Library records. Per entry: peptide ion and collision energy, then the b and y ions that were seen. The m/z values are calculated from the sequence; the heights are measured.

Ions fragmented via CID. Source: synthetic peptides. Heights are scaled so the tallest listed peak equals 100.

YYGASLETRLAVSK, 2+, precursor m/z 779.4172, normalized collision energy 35
234.145 21 y2
327.134 18 b2
333.213 14 y3
384.155 26 b3
387.745 2 y7 2+
404.250 31 y4
452.267 4 y8 2+
455.193 12 b4
508.809 4 y9 2+
517.334 12 y5
521.254 8 b9 2+
542.225 8 b5
552.325 12 y10 2+
577.796 9 b10 2+
587.843 10 y11 2+
613.314 9 b11 2+
616.354 77 y12 2+
655.309 10 b6
662.848 10 b12 2+
673.436 27 y6
697.886 42 y13 2+
706.364 7 b13 2+
774.483 16 y7
784.351 1 b7
885.399 10 b8
903.526 48 y8
1016.610 29 y9
1041.500 20 b9
1103.642 62 y10
1154.584 16 b10
1174.679 5 y11
1225.621 41 b11
1231.700 44 y12
1324.690 100 b12
1394.764 5 y13
1411.722 22 b13

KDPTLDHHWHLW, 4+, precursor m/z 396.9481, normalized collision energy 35
171.095 4 b3 2+
205.097 13 y1
221.618 7 b4 2+
228.124 1 y3 2+
244.129 9 b2
278.160 1 b5 2+
305.817 27 y6 3+
315.491 4 b8 3+
318.181 14 y2
321.163 1 y4 2+
335.674 1 b6 2+
341.182 7 b3
344.160 5 y7 3+
381.854 37 y8 3+
389.693 7 y5 2+
404.203 1 b7 2+
415.537 1 y9 3+
423.204 10 b10 3+
442.230 36 b4
447.888 43 y10 3+
455.240 27 y3
458.222 46 y6 2+
472.733 2 b8 2+
486.230 12 y11 3+
515.736 100 y7 2+
555.314 2 b5
565.773 1 b9 2+
572.278 87 y8 2+
622.802 6 y9 2+
634.302 13 b10 2+
641.319 5 y4
670.341 5 b6
671.328 2 y10 2+
778.378 3 y5
807.400 1 b7
915.437 1 y6
1030.464 1 y7

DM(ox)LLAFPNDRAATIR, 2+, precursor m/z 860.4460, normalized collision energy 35
263.070 3 b2
288.203 1 y2
376.154 6 b3
389.251 2 y3
401.730 1 y7 2+
460.288 2 y4
489.238 2 b4
507.278 4 y9 2+
531.325 13 y5
560.275 5 b5
580.812 5 y10 2+
616.331 8 y11 2+
630.806 2 b11 2+
672.873 7 y12 2+
687.426 42 y6
707.343 9 b6
729.415 7 y13 2+
773.390 4 b14 2+
802.932 100 y14 2+
804.396 44 b7
918.439 2 b8
1013.549 3 y9
1033.466 4 b9
1160.617 1 y10
1189.567 2 b10
1231.654 2 y11
1260.604 2 b11
1331.641 1 b12
1432.689 2 b13
1545.773 8 b14

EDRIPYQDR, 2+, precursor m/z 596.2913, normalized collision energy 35
175.119 8 y1
245.077 1 b2
290.146 1 y2
291.138 1 y4 2+
306.161 1 b5 2+
339.664 1 y5 2+
396.206 1 y6 2+
401.178 10 b3
418.204 1 y3
474.257 100 y7 2+
509.235 1 b8 2+
514.262 7 b4
531.770 80 y8 2+
581.268 2 y4
611.315 1 b5
678.321 32 y5
774.378 5 b6
791.405 14 y6
902.437 4 b7
947.506 1 y7
1017.464 34 b8